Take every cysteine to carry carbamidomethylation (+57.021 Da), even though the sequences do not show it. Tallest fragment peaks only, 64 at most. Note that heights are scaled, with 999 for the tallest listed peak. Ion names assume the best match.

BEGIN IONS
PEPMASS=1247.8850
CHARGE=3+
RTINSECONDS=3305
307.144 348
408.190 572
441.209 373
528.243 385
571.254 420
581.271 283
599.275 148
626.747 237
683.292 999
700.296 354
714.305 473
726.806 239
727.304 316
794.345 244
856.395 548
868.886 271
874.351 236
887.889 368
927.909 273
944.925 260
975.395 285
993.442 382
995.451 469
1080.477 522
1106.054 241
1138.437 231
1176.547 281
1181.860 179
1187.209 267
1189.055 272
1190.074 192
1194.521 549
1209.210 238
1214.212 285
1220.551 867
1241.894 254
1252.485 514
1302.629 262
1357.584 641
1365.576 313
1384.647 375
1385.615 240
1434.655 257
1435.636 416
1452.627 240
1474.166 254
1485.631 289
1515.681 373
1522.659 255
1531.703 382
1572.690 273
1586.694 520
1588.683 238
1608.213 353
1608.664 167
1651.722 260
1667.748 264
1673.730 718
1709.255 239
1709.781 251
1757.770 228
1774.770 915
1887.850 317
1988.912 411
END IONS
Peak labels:
  1774.770 y14
  1673.730 y13
  1357.584 y10
  408.190 y3
  1194.521 y9
  856.395 y6
  1080.477 y8
  1586.694 y12
  1252.485 b11
  714.305 b7
  571.254 y4
  1988.912 y16
  528.243 b5
  993.442 y7
  441.209 b4
  887.889 y14^2
  700.296 y5
  307.144 y2
  1887.850 y15
  1365.576 b12
  1485.631 y11
  1214.212 y31^3
  975.395 b9
  581.271 b6-H2O
  1189.055 y20^2
  1667.748 b29^2
  1302.629 y22^2
  1434.655 y24^2
  1241.894 p-H2O^3
  1709.781 b30-NH3^2
  1452.627 b13
  1709.255 b30-H2O^2
  874.351 b8
  1138.437 b10
  1757.770 y14-NH3
  1181.860 y30^3
  599.275 b6
Match: TPQNSADCTYNLSSTLTLTSTQYNSHK[Formyl]EYTCK [moderate, 70%] or TPQNSADCTYNLSSTLTLTSTQYNS[Formyl]HKEYTCK [very low, 10%] or PTQNSADCTYNLSSTLTLTSTQYNSHK[Formyl]EYTCK [very low, 5%]
Measured neutral mass: 3740.633 Da

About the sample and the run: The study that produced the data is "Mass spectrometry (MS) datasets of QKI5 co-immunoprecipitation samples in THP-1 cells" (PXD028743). Origin (species): Homo sapiens. Recorded for this sample: strain: THP-1; material: nuclear lysate; treatment: IgG control immunoprecipitation. Proteolysis: trypsin. Peptides were fragmented with HCD and the spectra were recorded on Q Exactive.